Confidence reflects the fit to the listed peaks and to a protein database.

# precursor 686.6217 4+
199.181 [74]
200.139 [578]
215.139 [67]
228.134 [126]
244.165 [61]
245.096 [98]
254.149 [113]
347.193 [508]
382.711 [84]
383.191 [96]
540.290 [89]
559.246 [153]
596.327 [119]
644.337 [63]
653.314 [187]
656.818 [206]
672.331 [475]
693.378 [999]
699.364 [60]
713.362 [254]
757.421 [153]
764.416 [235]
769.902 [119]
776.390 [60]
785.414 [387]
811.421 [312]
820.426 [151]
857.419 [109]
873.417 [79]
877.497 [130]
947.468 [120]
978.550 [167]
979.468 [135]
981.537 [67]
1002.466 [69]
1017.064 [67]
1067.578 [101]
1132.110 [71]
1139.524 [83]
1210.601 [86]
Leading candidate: NLPGVETAC[+57.0215]VDRLNLLTLAPGGHIGR
Confidence: 0.90
Mods: carbamidomethylation on C9 | Elemental formula: C118H199N37O36S | Share of listed intensity explained: 56% | Backbone bonds with an ion: 12 of 25 | Source protein: Large ribosomal subunit protein uL4 C-terminal domain-containing protein (Esi_0454_0002, D7G1N6) | Position in protein: 221-246 | Residues whose order the peaks leave open: N1-L2, P3-V5, C9-R12, N14-L16, G21-R26
Fragment annotation: a2 at 200.14, int LT at 215.14, b2 at 228.13, int PGV at 254.15, y7++ at 347.19, y8++ at 382.71, int PGVE at 383.19, y6 at 596.33, b12++ at 656.82, y7 at 693.38, b13++ at 713.36, y8 at 764.42, y9 at 877.50, y10 at 978.55, y18++ at 981.54, y19++ at 1017.06, y20++ at 1067.58, y21++ at 1132.11
Probably mixed in: SREDALLPM[+15.9949]YLQVAHEFADLHDR, 4+, precursor 686.34. Ions: y4 at 540.29, b5 at 559.25, b6 at 672.33, b7 at 785.41, y7 at 873.42, y8 at 1002.47, y9 at 1139.52

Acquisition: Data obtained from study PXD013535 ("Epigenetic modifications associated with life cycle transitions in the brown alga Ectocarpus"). The biological material was derived from Ectocarpus siliculosus. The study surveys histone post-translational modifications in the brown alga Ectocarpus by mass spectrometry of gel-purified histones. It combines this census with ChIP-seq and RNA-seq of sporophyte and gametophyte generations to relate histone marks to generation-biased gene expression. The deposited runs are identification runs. The sample: strain: Ec32; material: histones from isolated nuclei; extract: acid-extracted histones, SDS-PAGE gel band, protease digest. The digest was prepared with trypsin. Note that the data were acquired on Q Exactive HF-X with HCD fragmentation.